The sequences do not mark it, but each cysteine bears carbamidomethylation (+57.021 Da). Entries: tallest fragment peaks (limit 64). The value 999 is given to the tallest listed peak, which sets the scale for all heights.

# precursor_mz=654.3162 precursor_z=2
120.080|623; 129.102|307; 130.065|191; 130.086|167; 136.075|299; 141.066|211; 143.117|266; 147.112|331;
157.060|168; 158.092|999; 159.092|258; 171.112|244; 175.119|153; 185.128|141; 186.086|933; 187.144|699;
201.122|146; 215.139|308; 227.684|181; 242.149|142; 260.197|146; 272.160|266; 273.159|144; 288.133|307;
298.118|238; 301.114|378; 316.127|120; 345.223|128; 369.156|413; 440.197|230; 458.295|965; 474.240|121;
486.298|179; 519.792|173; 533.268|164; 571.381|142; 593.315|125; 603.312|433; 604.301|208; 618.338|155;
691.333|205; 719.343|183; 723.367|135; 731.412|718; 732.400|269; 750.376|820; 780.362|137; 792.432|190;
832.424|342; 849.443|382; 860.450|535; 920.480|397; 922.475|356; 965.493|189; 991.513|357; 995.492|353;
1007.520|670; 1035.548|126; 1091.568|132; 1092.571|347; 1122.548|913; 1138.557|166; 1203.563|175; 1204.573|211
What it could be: {"NADFECLPTLK": "99%"}
Error: -3.7 ppm; Share of listed intensity explained: 39%; Backbone bonds with an ion: 8 of 10; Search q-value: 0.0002; From protein: Transmembrane protein 154 (TMEM154, Q6P9G4); Species: Homo sapiens; Observed mass: 1306.618 Da
Annotation:
120.08 immonium F
129.10 y1-H2O
130.09 y1-NH3
147.11 y1
158.09 a2
186.09 b2
260.20 y2
301.11 b3
458.30 y4
571.38 y5
731.41 y6
860.45 y7
1007.52 y8
1122.55 y9

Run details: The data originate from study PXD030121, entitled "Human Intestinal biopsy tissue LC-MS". Material from Homo sapiens was analysed. Sample details: material: colon biopsy tissue; clinical group: severe ulcerative colitis; treatment: none (no infliximab history). For digestion, trypsin was used. Which instrument and fragmentation? Orbitrap Exploris 480 and HCD.